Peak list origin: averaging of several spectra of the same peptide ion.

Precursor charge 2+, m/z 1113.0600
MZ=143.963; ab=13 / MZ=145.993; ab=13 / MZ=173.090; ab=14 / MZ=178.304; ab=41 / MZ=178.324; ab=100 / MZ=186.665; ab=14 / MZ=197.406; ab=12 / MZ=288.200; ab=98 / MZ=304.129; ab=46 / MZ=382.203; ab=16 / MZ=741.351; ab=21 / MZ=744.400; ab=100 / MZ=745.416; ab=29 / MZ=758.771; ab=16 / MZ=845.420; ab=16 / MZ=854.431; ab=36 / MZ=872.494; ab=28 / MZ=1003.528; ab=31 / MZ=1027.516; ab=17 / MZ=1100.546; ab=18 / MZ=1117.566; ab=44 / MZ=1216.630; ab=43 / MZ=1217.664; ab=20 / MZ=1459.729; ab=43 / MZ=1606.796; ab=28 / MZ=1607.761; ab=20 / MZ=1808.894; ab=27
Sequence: TAMLTTFNEVNMKPIMDLR, probability 99%
Modified residues: none | Matched intensity: 66% | Backbone bonds with an ion: 12 of 18
Fragment matches:
b2	173.090
y2	288.200
b3	304.129
b13 2+	741.351
y6	744.400
y14-H2O 2+	845.420
y14 2+	854.431
y7	872.494
y8	1003.528
y9-NH3	1100.546
y9	1117.566
y10	1216.630
y12	1459.729
y13	1606.796
y15	1808.894

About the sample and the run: The origin of the sample is Escherichia coli. The data were collected using HCD fragmentation.